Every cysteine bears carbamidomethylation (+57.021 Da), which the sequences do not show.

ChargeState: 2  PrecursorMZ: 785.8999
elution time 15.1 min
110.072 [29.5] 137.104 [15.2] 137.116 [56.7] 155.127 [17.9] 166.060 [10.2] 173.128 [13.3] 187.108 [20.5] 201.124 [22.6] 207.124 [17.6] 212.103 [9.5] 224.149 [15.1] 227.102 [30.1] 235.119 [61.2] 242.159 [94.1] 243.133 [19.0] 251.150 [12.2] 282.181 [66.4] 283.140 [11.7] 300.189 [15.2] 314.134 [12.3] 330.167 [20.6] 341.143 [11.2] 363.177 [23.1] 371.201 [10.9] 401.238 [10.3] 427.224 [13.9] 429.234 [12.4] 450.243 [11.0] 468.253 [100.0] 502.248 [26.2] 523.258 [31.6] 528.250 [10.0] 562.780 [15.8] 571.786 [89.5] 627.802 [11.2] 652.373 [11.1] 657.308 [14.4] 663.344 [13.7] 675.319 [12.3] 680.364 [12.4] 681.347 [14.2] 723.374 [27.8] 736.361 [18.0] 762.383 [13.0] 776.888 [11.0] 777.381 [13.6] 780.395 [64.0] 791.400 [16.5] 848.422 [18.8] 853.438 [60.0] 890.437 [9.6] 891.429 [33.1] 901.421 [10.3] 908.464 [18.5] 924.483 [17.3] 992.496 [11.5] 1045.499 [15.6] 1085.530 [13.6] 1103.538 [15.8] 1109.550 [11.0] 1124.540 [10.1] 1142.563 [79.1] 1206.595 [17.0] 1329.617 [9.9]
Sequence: VSLEPHQGPGTPESK[Label:13C(6)15N(2)]
Est. probability: 0.99
Other possibilities: none in contention
Mods: a heavy SILAC label on K15
Molecular formula: C61[13C]6H107N17[15N]2O24
Calculated monoisotopic mass: 1569.7878 Da
Error: -1.6 ppm
Share of listed intensity explained: 81%
From protein: Nuclear mitotic apparatus protein 1 (NUMA1, Q14980)
Observed mass: 1569.785 Da
Order not shown by the fragments: P9-T11
Matched peaks:
110.072 [29.5] [Imm-H] 137.104 [15.2] [n/a] 137.116 [56.7] [y1-H2O+] 155.127 [17.9] [y1+] 166.060 [10.2] [n/a] 173.128 [13.3] [internal-SL-CO] 187.108 [20.5] [b2+] 201.124 [22.6] [internal-SL] 207.124 [17.6] [internal-PH-CO] 212.103 [9.5] [internal-GPG] 224.149 [15.1] [y2-H2O+] 227.102 [30.1] [internal-EP] 235.119 [61.2] [internal-PH] 242.159 [94.1] [y2+] 243.133 [19.0] [internal-LE] 251.150 [12.2] [n/a] 282.181 [66.4] [b3-H2O+] 283.140 [11.7] [internal-QGP] 300.189 [15.2] [b3+] 314.134 [12.3] [internal-PES] 330.167 [20.6] [internal-SLE] 341.143 [11.2] [n/a] 363.177 [23.1] [internal-PHQ] 371.201 [10.9] [y3+] 401.238 [10.3] [a4+] 427.224 [13.9] [n/a] 429.234 [12.4] [b4+] 450.243 [11.0] [y4-H2O+] 468.253 [100.0] [y4+] 502.248 [26.2] [n/a] 523.258 [31.6] [y10++] 528.250 [10.0] [n/a] 562.780 [15.8] [y11-H2O++] 571.786 [89.5] [y11++] 627.802 [11.2] [y12-NH3++] 652.373 [11.1] [n/a] 657.308 [14.4] [n/a] 663.344 [13.7] [b6+] 675.319 [12.3] [n/a] 680.364 [12.4] [n/a] 681.347 [14.2] [n/a] 723.374 [27.8] [y7+] 736.361 [18.0] [y14++] 762.383 [13.0] [y8-H2O+] 776.888 [11.0] [precursor-H2O++] 777.381 [13.6] [precursor-NH3++] 780.395 [64.0] [y8+] 791.400 [16.5] [b7+] 848.422 [18.8] [b8+] 853.438 [60.0] [n/a] 890.437 [9.6] [y9-H2O+] 891.429 [33.1] [y9-NH3+] 901.421 [10.3] [n/a] 908.464 [18.5] [y9+] 924.483 [17.3] [n/a] 992.496 [11.5] [n/a] 1045.499 [15.6] [y10+] 1085.530 [13.6] [b11-H2O+] 1103.538 [15.8] [b11+] 1109.550 [11.0] [n/a] 1124.540 [10.1] [y11-H2O+] 1142.563 [79.1] [y11+] 1206.595 [17.0] [n/a] 1329.617 [9.9] [n/a]

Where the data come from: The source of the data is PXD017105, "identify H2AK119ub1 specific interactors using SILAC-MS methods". Sample source (organism): Homo sapiens. Recorded for this sample: strain: HEK293T; material: nuclear extract pull-down; extract: mononucleosome pull-down, in-gel digest; bait: H2AK119ub1 mononucleosome and unmodified H2A mononucleosome mixed. The sample was digested using trypsin. Peptides were fragmented with HCD and the spectra were recorded on Q Exactive.